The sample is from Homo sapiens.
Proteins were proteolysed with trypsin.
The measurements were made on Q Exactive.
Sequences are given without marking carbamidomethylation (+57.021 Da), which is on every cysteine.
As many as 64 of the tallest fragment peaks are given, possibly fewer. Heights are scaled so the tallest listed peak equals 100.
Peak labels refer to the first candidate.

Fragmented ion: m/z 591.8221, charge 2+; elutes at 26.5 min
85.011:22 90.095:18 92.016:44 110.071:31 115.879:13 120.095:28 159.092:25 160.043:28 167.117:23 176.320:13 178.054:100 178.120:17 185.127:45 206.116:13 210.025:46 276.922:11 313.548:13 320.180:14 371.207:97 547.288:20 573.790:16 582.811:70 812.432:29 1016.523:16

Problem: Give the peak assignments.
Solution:
185.127	y(1)+ +R(+10.01)
371.207	y(2)+ +W
1016.523	y(8)+
547.288	b(5)+
812.432	b(7)+ +K(+8.01)E
167.117	y(1)-H2O+
582.811	parent-H2O++
159.092	W immonium

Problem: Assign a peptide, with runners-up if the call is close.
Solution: R(+10.01)GPPEK(+8.01)EWR(+10.01), 0.99